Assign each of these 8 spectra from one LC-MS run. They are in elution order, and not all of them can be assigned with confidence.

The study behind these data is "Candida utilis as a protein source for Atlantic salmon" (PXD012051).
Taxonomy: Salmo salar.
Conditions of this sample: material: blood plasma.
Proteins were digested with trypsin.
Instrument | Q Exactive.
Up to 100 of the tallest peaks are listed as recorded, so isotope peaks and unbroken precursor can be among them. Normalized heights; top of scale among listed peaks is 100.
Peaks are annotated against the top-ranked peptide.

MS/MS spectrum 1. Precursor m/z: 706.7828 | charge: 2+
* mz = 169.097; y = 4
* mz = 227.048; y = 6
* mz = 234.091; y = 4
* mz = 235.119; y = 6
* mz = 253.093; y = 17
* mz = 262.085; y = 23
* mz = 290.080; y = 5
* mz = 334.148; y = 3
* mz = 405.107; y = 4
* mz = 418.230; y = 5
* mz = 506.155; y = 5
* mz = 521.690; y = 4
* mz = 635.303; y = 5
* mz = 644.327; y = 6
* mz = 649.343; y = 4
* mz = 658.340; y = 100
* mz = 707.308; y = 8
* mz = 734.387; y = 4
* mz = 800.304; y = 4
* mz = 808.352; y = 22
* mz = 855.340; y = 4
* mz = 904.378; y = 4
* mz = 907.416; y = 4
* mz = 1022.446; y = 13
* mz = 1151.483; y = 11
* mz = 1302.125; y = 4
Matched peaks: 418.23 y4, 808.35 y7, 907.42 y8, 1022.45 y9, 1151.48 y10, 262.09 b2, 506.16 b4, 234.09 a2, 405.11 internal C(cam)ED
Assignment: TC(cam)EDVTC(cam)EAAEK
Confidence in the match: very likely, 90%

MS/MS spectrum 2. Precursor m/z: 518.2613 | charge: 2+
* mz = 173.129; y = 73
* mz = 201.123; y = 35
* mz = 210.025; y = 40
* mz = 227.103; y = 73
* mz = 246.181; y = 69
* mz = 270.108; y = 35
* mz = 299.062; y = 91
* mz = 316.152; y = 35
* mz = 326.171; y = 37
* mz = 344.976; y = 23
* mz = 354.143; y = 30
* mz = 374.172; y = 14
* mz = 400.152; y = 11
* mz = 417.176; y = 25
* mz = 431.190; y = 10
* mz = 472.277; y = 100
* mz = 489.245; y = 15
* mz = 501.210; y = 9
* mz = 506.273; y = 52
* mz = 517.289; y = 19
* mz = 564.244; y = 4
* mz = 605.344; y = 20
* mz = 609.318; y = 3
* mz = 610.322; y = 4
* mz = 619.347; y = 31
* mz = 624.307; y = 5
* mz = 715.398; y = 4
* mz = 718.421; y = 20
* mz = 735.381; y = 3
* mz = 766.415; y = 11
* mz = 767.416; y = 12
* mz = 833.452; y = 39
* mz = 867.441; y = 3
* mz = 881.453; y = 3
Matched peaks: 246.18 y2, 472.28 y4, 619.35 y5, 766.42 y6, 881.45 y7, 270.11 b2, 417.18 b3, 564.24 b4, 400.15 b3-NH3, 326.17 internal PEV, 374.17 internal FPE
Assignment: (+26)-QDFFPEVK
Confidence in the match: very likely, 90%

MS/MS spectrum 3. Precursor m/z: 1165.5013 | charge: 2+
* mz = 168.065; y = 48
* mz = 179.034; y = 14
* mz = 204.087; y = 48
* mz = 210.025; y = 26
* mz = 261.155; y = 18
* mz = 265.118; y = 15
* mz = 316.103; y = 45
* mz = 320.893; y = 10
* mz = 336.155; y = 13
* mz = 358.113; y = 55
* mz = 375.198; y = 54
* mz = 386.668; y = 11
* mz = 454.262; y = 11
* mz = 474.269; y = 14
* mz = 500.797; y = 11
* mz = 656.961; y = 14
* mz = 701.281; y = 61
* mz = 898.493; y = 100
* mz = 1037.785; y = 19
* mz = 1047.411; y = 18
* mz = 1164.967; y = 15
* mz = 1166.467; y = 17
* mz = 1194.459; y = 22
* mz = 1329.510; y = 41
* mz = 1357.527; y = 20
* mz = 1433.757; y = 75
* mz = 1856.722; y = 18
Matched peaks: 261.16 y2, 375.20 y3, 474.27 y4, 701.28 b6, 1194.46 b9, 1357.53 b10, 1166.47 a9, 336.16 internal TYA
Assignment: ERDANDC(cam)WFYYTYAVNNK at M+1
Confidence in the match: very likely, 90%

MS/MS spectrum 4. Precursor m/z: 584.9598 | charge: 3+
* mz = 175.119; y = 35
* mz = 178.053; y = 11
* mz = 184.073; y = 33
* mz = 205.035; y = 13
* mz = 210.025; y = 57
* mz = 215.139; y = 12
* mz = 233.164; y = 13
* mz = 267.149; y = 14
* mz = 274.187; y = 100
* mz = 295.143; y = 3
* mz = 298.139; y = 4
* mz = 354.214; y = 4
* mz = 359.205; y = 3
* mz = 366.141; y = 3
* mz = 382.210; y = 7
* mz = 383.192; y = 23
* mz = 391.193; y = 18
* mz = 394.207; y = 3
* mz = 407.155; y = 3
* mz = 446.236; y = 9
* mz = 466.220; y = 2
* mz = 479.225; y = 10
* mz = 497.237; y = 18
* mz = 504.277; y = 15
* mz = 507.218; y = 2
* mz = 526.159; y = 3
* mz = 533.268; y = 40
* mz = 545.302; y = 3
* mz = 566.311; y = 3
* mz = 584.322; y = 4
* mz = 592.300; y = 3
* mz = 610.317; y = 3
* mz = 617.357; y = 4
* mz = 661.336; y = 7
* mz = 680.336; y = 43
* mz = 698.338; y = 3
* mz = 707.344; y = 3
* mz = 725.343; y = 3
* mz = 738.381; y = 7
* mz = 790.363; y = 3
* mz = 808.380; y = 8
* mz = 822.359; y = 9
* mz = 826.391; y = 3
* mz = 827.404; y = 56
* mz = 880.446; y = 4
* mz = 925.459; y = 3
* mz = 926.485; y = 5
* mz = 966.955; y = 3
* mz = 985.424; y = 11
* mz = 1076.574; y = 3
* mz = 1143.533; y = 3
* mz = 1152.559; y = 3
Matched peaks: 175.12 y1, 274.19 y2, 446.24 y4, 533.27 y5, 680.34 y6, 827.40 y7, 926.49 y8, 497.24 b6, 610.32 b7, 725.34 b8, 826.39 b9, 925.46 b10, 479.23 b6-H2O, 592.30 b7-H2O, 707.34 b8-H2O, 808.38 b9-H2O, 267.15 internal FF-CO, 295.14 internal FF, 383.19 internal PGID, 407.16 internal FSGD
Assignment: IDGGPGIDTVFFSGDVR at M+1
Confidence in the match: near certain, 99%

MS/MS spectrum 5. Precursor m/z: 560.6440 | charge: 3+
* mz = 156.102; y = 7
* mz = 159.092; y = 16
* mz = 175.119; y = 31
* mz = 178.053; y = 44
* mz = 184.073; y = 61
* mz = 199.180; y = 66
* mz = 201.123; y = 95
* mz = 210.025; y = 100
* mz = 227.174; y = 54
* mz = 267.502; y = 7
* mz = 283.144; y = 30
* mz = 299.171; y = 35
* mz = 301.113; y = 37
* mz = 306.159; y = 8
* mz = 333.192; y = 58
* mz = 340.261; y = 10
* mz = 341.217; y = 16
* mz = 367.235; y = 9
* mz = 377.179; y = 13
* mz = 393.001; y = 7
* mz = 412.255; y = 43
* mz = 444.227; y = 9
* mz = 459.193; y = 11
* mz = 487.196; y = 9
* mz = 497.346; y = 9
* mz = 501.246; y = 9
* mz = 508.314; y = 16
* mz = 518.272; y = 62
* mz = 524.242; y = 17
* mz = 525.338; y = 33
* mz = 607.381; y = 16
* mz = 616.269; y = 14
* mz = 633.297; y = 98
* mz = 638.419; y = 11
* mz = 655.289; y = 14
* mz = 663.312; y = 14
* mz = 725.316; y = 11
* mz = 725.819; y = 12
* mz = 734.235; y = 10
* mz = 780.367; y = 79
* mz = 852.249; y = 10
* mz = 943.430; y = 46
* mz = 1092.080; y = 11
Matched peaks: 333.19 y2, 518.27 y4, 633.30 y5, 780.37 y6, 943.43 y7, 227.17 b2, 340.26 b3, 638.42 b6, 444.23 y3-NH3, 501.25 y4-NH3, 616.27 y5-NH3, 199.18 a2, 299.17 internal LNA, 301.11 internal N(deam)GQ, 341.22 internal LLN, 412.26 internal LLNA, 487.20 internal N(deam)GQW, 159.09 Imm-W
Assignment: LLLLNAVYFN(deam)GQWK
Confidence in the match: near certain, 99%

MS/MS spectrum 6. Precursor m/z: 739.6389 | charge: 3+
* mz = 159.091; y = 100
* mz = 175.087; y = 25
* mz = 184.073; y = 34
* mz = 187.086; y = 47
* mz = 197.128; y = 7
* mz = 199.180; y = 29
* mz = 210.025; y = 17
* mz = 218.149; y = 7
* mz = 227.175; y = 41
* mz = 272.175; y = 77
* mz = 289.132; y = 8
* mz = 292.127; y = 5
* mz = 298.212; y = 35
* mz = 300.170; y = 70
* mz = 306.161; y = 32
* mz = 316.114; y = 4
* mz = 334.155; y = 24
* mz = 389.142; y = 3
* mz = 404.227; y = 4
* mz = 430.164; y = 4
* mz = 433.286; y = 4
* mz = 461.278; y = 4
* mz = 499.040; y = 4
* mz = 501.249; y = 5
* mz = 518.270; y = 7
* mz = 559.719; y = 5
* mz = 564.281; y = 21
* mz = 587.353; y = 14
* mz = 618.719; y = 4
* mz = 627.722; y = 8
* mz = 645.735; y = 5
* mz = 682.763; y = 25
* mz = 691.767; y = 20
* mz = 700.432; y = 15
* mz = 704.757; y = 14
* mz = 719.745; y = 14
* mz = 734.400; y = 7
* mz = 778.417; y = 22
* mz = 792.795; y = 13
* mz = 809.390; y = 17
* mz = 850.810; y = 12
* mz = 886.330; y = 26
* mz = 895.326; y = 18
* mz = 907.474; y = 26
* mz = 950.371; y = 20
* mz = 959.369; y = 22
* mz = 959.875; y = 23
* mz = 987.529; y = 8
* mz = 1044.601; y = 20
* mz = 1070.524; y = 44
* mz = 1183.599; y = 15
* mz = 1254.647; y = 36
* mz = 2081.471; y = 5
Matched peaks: 218.15 y2, 404.23 y3, 518.27 y4, 809.39 y6, 691.77 y11++, 792.80 y13++, 959.37 y15++, 300.17 b2, 501.25 y4-NH3, 682.76 y11-H2O++, 950.37 y15-H2O++, 272.18 a2, 389.14 internal WSD, 159.09 Imm-W, 959.88 y15++ isotope
Assignment: LWFWSDGSEFDYQNWAK and a calcium ion in place of two protons (+37.947 Da), position not fixed by the fragments
Confidence in the match: toss-up, 40%
Close rivals: another sequence or form [toss-up, 60%]

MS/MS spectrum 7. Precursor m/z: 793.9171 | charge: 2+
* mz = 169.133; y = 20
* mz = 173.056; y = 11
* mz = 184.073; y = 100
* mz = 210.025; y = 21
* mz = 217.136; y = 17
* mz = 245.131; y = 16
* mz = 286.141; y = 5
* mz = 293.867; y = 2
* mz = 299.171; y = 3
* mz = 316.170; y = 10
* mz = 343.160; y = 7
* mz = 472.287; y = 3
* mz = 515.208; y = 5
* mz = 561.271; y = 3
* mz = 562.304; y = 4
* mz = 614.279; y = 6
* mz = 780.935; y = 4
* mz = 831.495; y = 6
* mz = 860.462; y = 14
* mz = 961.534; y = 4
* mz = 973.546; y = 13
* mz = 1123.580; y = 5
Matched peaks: 562.30 y5, 860.46 y8, 973.55 y9, 173.06 b1, 286.14 b2, 515.21 b4, 614.28 b5, 299.17 internal IGQ, 343.16 internal IDN
Assignment: (carb)-EIDNVIGQLMNGLK
Confidence in the match: toss-up, 40%
Close rivals: another sequence or form [toss-up, 60%]

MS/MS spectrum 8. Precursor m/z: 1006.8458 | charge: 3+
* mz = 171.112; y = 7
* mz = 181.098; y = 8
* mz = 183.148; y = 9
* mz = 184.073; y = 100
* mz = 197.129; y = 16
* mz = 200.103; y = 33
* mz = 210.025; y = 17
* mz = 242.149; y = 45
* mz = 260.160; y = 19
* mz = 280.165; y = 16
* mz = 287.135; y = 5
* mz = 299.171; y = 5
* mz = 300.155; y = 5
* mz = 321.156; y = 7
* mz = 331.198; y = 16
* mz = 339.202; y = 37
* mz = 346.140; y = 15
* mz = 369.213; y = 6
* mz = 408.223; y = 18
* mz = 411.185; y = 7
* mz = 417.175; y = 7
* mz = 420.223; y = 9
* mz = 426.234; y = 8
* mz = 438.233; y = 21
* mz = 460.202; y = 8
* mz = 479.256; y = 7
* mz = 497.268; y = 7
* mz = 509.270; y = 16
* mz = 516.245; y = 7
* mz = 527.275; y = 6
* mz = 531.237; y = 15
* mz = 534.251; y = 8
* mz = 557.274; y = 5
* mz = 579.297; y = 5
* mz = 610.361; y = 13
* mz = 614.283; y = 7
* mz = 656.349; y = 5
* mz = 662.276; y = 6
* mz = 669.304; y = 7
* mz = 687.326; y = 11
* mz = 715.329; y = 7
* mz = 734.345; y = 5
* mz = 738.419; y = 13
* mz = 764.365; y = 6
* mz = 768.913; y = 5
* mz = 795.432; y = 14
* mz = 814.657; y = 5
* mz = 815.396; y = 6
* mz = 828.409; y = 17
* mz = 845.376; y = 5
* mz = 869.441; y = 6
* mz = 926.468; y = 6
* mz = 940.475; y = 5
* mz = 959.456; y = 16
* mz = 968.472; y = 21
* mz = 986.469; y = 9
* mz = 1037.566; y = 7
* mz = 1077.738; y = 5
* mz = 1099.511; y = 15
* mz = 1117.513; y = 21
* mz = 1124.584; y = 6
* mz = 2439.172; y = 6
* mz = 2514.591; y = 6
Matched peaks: 260.16 y2, 331.20 y3, 527.28 b6, 687.33 b7, 986.47 b9, 1117.51 b10, 242.15 y2-H2O, 438.23 b5-H2O, 509.27 b6-H2O, 669.30 b7-H2O, 968.47 b9-H2O, 1099.51 b10-H2O, 287.14 internal QSA, 299.17 internal LQG, 300.16 internal GEL, 339.20 internal PLQ, 369.21 internal APTV, 426.23 internal PLQS, 460.20 internal C(cam)WL, 497.27 internal PLQSA, 531.24 internal AC(cam)WL
Assignment: SAPTVAC(cam)WLMPLQSALQGELADFTVAQL at M+1
Confidence in the match: toss-up, 60%
Close rivals: another sequence or form [toss-up, 40%]